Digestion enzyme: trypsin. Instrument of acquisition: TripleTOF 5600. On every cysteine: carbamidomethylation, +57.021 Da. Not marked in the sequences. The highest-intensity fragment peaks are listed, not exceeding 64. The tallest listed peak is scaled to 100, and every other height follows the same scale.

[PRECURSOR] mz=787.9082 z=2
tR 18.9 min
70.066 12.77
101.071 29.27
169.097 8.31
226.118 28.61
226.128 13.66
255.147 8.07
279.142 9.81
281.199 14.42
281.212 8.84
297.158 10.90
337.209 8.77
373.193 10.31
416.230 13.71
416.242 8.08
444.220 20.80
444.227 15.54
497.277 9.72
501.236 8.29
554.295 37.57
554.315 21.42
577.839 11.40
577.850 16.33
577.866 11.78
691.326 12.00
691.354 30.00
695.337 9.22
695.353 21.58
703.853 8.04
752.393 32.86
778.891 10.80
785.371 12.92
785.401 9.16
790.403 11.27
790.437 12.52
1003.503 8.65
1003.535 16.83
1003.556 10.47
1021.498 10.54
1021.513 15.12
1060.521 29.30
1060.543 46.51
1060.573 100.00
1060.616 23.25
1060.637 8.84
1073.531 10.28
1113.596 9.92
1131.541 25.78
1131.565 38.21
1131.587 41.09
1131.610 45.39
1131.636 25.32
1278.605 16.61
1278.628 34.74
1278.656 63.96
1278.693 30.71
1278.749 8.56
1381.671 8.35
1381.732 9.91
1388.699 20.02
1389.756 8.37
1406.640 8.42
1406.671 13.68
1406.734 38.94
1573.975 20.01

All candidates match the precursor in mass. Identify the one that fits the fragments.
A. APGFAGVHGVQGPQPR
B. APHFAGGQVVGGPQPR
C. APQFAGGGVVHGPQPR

Choice C (APQFAGGGVVHGPQPR). Totals of matched b and y ions: 11 for A, 6 for B and 15 for C.

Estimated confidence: 99%
Explained peaks:
immonium P 70.066
immonium Q 101.071
b2 169.097
PQ internal 226.118
y2-17 255.147
b3-18 279.142
b3 297.158
a4 416.230
b4 444.227
y4 497.277
y5 554.295
y6 691.354
y14-17(2+) 695.353
y15(2+) 752.393
b9 785.401
y7 790.437
b11-18 1003.503
y10 1003.535
b11 1021.513
b12-18 1060.543
y11 1060.573
y12 1131.610
y13 1278.656
y14 1406.734